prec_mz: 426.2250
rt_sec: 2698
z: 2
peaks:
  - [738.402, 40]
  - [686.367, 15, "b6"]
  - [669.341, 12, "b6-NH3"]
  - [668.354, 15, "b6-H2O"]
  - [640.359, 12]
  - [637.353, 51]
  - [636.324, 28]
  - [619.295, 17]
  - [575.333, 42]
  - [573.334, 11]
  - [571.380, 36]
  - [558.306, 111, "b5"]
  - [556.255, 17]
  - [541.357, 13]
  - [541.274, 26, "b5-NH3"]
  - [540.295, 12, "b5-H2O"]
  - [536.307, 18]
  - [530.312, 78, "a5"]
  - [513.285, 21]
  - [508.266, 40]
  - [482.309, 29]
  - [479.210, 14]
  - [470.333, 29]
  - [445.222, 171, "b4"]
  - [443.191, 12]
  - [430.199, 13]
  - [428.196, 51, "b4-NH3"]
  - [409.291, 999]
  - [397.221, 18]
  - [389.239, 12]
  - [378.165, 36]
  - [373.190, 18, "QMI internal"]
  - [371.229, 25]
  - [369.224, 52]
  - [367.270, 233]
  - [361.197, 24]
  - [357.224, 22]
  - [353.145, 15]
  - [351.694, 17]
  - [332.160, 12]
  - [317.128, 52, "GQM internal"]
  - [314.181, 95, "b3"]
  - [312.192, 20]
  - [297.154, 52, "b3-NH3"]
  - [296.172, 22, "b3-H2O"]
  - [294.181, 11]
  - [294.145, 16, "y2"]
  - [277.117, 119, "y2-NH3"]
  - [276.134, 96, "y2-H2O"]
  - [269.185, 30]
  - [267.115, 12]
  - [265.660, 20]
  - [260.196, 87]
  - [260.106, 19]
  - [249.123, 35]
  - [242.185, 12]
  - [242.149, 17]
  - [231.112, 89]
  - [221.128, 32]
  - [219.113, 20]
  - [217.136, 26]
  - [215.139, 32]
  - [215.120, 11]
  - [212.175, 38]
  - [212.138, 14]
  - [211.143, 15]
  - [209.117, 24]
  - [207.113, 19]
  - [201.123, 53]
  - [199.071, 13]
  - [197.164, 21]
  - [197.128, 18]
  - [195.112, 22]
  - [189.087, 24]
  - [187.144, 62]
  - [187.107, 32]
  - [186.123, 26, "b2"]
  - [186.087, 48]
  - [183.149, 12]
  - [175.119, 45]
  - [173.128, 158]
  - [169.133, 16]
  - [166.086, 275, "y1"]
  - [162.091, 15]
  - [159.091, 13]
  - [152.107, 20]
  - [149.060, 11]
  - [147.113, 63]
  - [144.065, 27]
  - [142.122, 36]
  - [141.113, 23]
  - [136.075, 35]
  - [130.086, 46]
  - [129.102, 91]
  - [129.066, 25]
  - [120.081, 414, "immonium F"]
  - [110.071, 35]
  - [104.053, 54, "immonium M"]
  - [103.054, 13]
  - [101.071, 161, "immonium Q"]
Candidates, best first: {"KGQMIQF": "99%"}
Molecular formula: C38H62N10O10S; Calculated mass: 850.4371 Da; Bond coverage: 5 of 6; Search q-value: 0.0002

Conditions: The material is from Drosophila melanogaster. Enzyme: trypsin. Spectra were recorded on Q Exactive using HCD fragmentation.